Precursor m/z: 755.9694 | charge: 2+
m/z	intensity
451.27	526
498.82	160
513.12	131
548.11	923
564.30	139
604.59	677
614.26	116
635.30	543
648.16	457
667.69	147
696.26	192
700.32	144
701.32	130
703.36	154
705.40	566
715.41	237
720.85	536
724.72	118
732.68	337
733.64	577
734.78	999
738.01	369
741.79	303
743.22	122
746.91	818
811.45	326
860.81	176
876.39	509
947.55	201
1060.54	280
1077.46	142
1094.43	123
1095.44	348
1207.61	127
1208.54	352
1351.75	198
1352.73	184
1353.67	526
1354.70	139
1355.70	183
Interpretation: [+304.2071]-ETLLDAIK[+304.2071]
Conf.: highly likely, 95%
Modified residues: a TMTpro tag on the N-terminus and a TMTpro tag on K8
Matched intensity: 27%
Bond coverage: 5 of 7
From protein: Collagen alpha-1(XIV) chain (COL14A1, Q05707)
Precursor neutral mass: 1509.924 Da
Residues whose order the peaks leave open: T2-L3, L4-D5
Assigned peaks:
* 451.27 = y_1
* 564.30 = y_2
* 635.30 = y_3
* 1077.46 = y_7
* 648.16 = b_3
* 876.39 = b_5
* 947.55 = b_6
* 1060.54 = b_7
* 746.91 = p-H2O++

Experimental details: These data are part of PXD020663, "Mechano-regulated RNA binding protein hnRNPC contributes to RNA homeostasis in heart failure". Origin (species): Homo sapiens. enzyme=trypsin. The peptide ions were fragmented by CID; the mass spectrometer was Orbitrap Fusion Lumos. Fragment m/z values are accurate only to about 0.5.